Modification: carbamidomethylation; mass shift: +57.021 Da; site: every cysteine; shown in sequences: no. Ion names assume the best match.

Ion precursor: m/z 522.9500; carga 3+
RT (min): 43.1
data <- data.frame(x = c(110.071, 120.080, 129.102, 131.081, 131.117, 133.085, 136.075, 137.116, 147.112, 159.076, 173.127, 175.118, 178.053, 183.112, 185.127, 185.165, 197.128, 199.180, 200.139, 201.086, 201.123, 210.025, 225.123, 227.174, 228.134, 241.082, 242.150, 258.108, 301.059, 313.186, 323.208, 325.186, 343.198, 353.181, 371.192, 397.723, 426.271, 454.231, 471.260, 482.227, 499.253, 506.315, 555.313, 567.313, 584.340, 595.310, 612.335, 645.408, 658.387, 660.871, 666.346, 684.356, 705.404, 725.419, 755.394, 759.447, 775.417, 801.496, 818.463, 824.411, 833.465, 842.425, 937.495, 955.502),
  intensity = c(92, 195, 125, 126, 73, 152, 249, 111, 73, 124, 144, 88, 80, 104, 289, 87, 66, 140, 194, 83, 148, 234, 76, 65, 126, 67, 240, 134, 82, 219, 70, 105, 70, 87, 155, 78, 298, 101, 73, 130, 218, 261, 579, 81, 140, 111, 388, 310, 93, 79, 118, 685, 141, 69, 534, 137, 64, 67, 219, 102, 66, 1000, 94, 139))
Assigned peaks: 185.127 = y_1 +R(+10.01) | 313.186 = y_2 +Q | 426.271 = y_3 +L | 555.313 = y_4 +E | 684.356 = y_5 +E | 755.394 = y_6 +A | 842.425 = y_7 +S | 955.502 = y_8 +L | 242.150 = b_2 +LQ | 371.192 = b_3 +E | 499.253 = b_5 +AG | 612.335 = b_6 +I | 725.419 = b_7 +L | 666.346 = y_5-H2O | 824.411 = y_7-H2O | 937.495 = y_8-H2O | 225.123 = b_2-NH3 | 353.181 = b_3-H2O | 482.227 = b_5-NH3 | 595.310 = b_6-NH3 | 343.198 = a_3 | 584.340 = a_6 | 131.081 = int SA-CO | 159.076 = int SA | 173.127 = int LS-CO | 183.112 = int LS-H2O | 199.180 = int IL-CO | 201.086 = int EA | 201.123 = int LS | 227.174 = int IL | 258.108 = int QE
Top candidate: LQEAGILSAEELQR(+10.01) - 99%
PTMs: a heavy SILAC label on R14
Calculated mass: 1565.8289 Da
Share of listed intensity explained: 63%
Backbone bonds with an ion: 11 of 13
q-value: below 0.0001
Source protein: Plectin (PLEC, Q15149)
Protein's organism: Homo sapiens

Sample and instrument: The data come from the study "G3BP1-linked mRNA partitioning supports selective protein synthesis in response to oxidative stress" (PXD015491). Sampled organism(s): Homo sapiens. The study asks how the stress granule nucleator G3BP1 partitions mRNAs and proteins under arsenite-induced oxidative stress in prostate cancer PC-3 cells. For proteomics, APEX proximity labelling compared heavy SILAC cells expressing APEX-G3BP1 with light SILAC cells expressing empty APEX vector, with or without arsenite. Biotinylated proteins were pulled down with streptavidin and the light and heavy samples were mixed per run. Conditions of this sample: strain: PC-3; material: cells; extract: streptavidin pull-down of APEX-biotinylated proteins; silac mix: light empty-vector APEX control and heavy APEX-G3BP1. The digestion used trypsin. Acquisition details: instrument Orbitrap Fusion Lumos, fragmentation HCD.